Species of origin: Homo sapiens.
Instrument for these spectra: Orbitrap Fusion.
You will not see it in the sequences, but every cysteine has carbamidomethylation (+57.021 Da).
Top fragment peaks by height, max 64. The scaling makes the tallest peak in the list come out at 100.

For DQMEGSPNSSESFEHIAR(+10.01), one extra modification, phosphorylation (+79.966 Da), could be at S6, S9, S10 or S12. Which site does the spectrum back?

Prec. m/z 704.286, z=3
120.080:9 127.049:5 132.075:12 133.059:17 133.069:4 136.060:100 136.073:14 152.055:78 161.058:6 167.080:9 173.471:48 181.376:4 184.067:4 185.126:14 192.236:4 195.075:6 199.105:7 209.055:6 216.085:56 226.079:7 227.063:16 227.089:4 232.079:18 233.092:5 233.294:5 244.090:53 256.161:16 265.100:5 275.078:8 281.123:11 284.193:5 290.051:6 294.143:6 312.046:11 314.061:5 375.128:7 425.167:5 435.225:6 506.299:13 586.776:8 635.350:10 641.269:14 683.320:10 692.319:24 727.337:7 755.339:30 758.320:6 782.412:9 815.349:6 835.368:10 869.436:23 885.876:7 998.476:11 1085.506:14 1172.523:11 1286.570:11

Putting the modification on S6 matches y12^2+ at 692.319, y10 at 1172.523 and y11 at 1286.570; putting it on S9 does not. For y12^2+ at 692.319, y9 at 1085.506 and y11 at 1286.570, S6 gives a match and placement on S10 gives none. S6, not S12, is consistent with y12^2+ at 692.319, y7 at 869.436 and y9 at 1085.506. So it is S6: DQMEGS(+79.97)PNSSESFEHIAR(+10.01).

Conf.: 99%
Labelled peaks: 120.08 [imm. F]; 185.13 [y1]; 226.08 [b2-H2O]; 227.06 [b2-NH3]; 244.09 [b2]; 256.16 [y2]; 375.13 [b3]; 435.23 [y7^2+]; 506.30 [y4]; 586.78 [y10^2+]; 635.35 [y5]; 683.32 [y12-H2O^2+]; 692.32 [y12^2+]; 755.34 [y14-H3PO4^2+]; 782.41 [y6]; 869.44 [y7]; 998.48 [y8]; 1085.51 [y9]; 1172.52 [y10]; 1286.57 [y11]